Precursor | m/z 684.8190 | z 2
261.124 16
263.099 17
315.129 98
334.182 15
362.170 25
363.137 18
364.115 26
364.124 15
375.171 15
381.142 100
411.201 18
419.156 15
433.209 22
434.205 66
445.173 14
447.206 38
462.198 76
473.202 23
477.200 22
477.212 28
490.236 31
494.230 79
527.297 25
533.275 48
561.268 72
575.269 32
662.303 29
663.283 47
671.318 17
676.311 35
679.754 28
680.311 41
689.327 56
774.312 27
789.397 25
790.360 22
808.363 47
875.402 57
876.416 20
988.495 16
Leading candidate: AQDFVQWLM[+15.9949]NT
Reliability: almost certain
Modified residues: oxidation on M9
Elemental formula: C61H89N15O19S
Explained intensity: 79%
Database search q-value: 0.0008
Assigned peaks: 381.142 -> y3; 494.230 -> y4; 680.311 -> y5; 808.363 -> y6; 315.129 -> b3; 462.198 -> b4; 561.268 -> b5; 689.327 -> b6; 875.402 -> b7; 988.495 -> b8; 363.137 -> y3-H2O; 364.115 -> y3-NH3; 477.200 -> y4-NH3; 662.303 -> y5-H2O; 663.283 -> y5-NH3; 790.360 -> y6-H2O; 445.173 -> b4-NH3; 671.318 -> b6-H2O; 434.205 -> a4; 533.275 -> a5; 676.311 -> p-NH3(2+); 362.170 -> DFV internal; 375.171 -> LM[+15.9949]N internal; 447.206 -> WLM[+15.9949] internal; 527.297 -> VQWL internal; 575.269 -> QWLM[+15.9949] internal

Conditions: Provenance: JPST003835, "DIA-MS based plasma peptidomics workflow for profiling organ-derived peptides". The sample originates from Mus musculus. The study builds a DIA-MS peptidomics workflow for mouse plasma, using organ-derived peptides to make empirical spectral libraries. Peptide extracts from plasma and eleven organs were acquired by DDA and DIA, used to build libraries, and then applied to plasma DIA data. The sample: material: pancreas; extract: endogenous peptide extract. Peptides analyzed as is, no protease digest. Measured on timsTOF HT.